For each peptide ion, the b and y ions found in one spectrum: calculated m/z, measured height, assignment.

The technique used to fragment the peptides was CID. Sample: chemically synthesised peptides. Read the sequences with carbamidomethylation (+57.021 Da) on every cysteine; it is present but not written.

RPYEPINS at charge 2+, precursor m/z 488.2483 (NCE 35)
220.093	22	y2
254.161	9	b2
322.164	2	b5(2+)
378.706	7	b6(2+)
417.224	3	b3
430.230	23	y4
435.727	100	b7(2+)
546.267	27	b4
559.272	1	y5
643.320	3	b5
722.336	4	y6
756.404	62	b6
870.447	9	b7

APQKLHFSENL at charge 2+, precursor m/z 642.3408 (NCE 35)
462.219	22	y4
519.772	44	b9(2+)
538.335	22	b5
558.296	11	y9(2+)
576.793	56	b10(2+)
606.822	44	y10(2+)
609.288	100	y5
675.394	78	b6
746.347	33	y6
822.462	56	b7
859.431	22	y7
987.526	22	y8
1038.537	22	b9

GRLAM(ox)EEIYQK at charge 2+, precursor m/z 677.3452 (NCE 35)
275.171	15	y2
402.189	8	b7(2+)
438.235	46	y3
540.263	8	b9(2+)
545.286	8	b5
551.319	46	y4
648.834	8	y10(2+)
803.372	77	b7
916.456	100	b8
1079.519	77	b9
1207.578	54	b10

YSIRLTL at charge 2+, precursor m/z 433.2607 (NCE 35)
132.102	11	y1
233.150	14	y2
251.103	44	b2
251.671	6	y4(2+)
308.213	1	y5(2+)
346.234	20	y3
364.187	1	b3
367.713	47	b6(2+)
502.335	31	y4
520.288	14	b4
615.419	100	y5
633.372	23	b5
702.451	33	y6
734.420	64	b6

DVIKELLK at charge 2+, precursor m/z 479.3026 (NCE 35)
147.113	11	y1
215.103	29	b2
260.197	6	y2
315.713	2	y5(2+)
328.187	6	b3
372.255	65	y6(2+)
373.281	18	y3
406.250	1	b7(2+)
421.789	61	y7(2+)
456.282	7	b4
502.324	27	y4
585.324	10	b5
630.419	70	y5
698.408	15	b6
743.503	100	y6
811.492	24	b7

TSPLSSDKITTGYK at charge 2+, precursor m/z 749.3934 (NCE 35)
367.198	1	y3
468.245	2	y4
550.285	3	y10(2+)
569.293	4	y5
606.827	2	y11(2+)
655.354	100	y12(2+)
682.377	3	y6
698.870	7	y13(2+)
810.472	6	y7
925.499	3	y8
929.494	2	b9
1012.531	7	y9
1099.563	13	y10
1212.647	2	y11
1309.700	4	y12
1351.674	1	b13

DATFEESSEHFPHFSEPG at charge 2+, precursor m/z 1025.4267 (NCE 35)
536.235	2	y5
564.230	1	b5
673.294	2	y6
693.273	1	b6
743.815	5	y13(2+)
757.813	15	b13(2+)
770.347	9	y7
780.305	2	b7
808.337	1	y14(2+)
831.347	16	b14(2+)
867.337	2	b8
874.863	14	b15(2+)
881.871	5	y15(2+)
917.415	8	y8
932.395	7	y16(2+)
939.384	100	b16(2+)
967.913	15	y17(2+)
987.911	8	b17(2+)
996.379	7	b9
1054.474	6	y9
1133.438	12	b10
1183.517	2	y10
1270.549	3	y11
1280.507	17	b11
1357.581	6	y12
1377.559	2	b12
1486.623	4	y13
1514.618	6	b13
1615.666	2	y14
1661.687	2	b14
1762.734	1	y15
1877.761	3	b16

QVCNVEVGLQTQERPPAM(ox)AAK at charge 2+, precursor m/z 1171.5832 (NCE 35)
701.365	50	y7
730.319	11	b6
757.393	17	y14(2+)
806.927	22	y15(2+)
829.387	11	b7
857.466	56	y8
869.931	17	b15(2+)
871.449	11	y16(2+)
886.409	6	b8
920.983	11	y17(2+)
953.976	6	b17(2+)
978.004	22	y18(2+)
986.509	17	y9
999.493	11	b9
1058.020	39	y19(2+)
1063.012	11	b19(2+)
1098.530	33	b20(2+)
1107.554	67	y20(2+)
1114.567	22	y10
1127.551	28	b10
1215.615	39	y11
1343.674	33	y12
1456.758	17	y13
1485.700	6	b13
1513.779	100	y14
1612.848	50	y15
1641.801	44	b14
1741.890	33	y16

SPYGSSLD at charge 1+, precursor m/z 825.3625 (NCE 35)
348.155	25	b3
405.177	42	b4
421.193	19	y4
478.214	17	y5
492.209	33	b5
579.241	33	b6
641.278	50	y6
692.325	100	b7
738.330	15	y7

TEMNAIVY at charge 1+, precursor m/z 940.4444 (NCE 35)
362.138	2	b3
476.181	3	b4
547.218	13	b5
579.314	1	y5
660.302	52	b6
710.354	3	y6
759.371	100	b7

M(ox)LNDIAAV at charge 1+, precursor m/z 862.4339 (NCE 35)
261.127	2	b2
375.170	5	b3
488.271	1	y5
490.197	25	b4
602.314	5	y6
603.281	62	b5
674.318	62	b6
745.355	100	b7

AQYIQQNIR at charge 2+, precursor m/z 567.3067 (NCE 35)
175.119	7	y1
200.103	27	b2
288.203	5	y2
329.685	3	y5(2+)
363.166	35	b3
402.246	15	y3
467.759	20	y7(2+)
476.250	24	b4
530.305	37	y4
531.788	16	y8(2+)
604.309	13	b5
658.363	60	y5
732.367	12	b6
771.447	41	y6
846.410	5	b7
934.510	100	y7
959.495	12	b8